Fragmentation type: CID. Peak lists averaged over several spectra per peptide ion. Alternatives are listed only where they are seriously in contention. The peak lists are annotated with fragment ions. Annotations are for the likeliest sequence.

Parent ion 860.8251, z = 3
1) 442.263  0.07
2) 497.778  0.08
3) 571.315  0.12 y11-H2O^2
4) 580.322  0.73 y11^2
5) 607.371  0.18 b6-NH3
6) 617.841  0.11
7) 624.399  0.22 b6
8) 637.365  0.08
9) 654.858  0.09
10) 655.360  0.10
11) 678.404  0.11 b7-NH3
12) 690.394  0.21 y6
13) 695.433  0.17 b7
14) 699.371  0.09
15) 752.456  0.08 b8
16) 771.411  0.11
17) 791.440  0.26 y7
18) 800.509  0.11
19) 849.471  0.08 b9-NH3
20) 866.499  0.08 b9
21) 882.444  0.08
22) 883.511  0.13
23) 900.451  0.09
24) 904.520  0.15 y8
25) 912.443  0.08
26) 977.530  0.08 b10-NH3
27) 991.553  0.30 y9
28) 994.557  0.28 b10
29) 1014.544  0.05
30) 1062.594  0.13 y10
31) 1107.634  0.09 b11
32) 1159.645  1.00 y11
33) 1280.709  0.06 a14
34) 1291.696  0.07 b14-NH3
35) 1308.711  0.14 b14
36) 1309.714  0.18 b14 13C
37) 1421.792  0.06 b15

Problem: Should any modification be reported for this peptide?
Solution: Negative.

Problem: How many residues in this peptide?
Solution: It contains 26 residues.

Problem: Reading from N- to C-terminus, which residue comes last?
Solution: K, that is, lysine.

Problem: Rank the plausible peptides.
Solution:
  LAVLNLAGNQLSGGIPASLTSLTELK 99%

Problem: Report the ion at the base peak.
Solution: Ion: y11. m/z: 1159.645. Corresponds to the last 11 residues (PASLTSLTELK), charge 1+.

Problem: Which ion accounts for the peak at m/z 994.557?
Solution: You are looking at b10 at m/z 994.557, which corresponds to the first 10 residues (LAVLNLAGNQ), charge 1+.

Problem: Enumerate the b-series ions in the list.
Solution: b6, b7, b8, b9, b10, b11, b14 and b15.